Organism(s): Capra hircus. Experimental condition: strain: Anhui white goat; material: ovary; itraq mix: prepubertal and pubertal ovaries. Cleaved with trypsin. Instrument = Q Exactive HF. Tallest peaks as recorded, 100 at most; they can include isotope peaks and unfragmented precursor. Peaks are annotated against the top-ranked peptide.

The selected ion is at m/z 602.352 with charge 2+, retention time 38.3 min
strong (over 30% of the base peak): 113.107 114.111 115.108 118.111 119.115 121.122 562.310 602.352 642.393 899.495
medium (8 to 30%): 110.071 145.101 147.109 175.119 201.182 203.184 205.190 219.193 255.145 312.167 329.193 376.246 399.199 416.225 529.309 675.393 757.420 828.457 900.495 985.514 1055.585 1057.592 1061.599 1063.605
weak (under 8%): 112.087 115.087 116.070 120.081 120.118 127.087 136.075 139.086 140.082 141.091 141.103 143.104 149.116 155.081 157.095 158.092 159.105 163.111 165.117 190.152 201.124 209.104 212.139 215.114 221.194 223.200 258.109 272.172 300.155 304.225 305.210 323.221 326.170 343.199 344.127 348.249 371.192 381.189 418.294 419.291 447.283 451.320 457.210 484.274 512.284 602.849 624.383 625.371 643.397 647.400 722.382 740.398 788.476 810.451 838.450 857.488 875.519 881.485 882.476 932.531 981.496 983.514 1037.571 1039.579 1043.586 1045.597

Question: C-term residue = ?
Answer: Arginine [R].

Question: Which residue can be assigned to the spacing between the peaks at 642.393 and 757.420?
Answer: Taking the difference yields 115.027, in agreement with aspartate (D), residue mass 115.027.

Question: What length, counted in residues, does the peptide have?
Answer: 9 amino acid residues.

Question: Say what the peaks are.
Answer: 113.107 [reporter ion] | 121.122 [reporter ion] | 114.111 [reporter ion] | 119.115 [reporter ion] | 115.108 [reporter ion] | 118.111 [reporter ion] | 642.393 [y6] | 602.352 [parent^2] | 562.310 [b3] | 255.145 [y2-NH3] | 828.457 [y8] | 376.246 [b1] | 312.167 [y3-NH3] | 675.393 [b4] | 399.199 [y4-NH3] | 175.119 [y1] | 757.420 [y7] | 416.225 [y4] | 529.309 [y5] | 329.193 [y3] | 788.476 [b5] | 305.210 [whole tag] | 158.092 [y1-NH3] | 112.087 [R-NH3 immonium] | 447.283 [b2] | 272.172 [y2] | 127.087 [internal GP-CO] | 740.398 [y7-NH3] | 643.397 [y6 13C] | 155.081 [internal GP] | 647.400 [a4] | 512.284 [y5-NH3] | 624.383 [y6-H2O] | 300.155 [internal ADL] | 625.371 [y6-NH3] | 201.124 [internal LS] | 419.291 [a2] | 875.519 [b6] | 602.849 [parent^2 13C] | 810.451 [y8-H2O] | 932.531 [b7] | 120.118 [reporter ion]

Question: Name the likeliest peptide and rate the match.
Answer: (itraq8)-AADLLSGPR
Reliability: 0.99
Not ruled out: -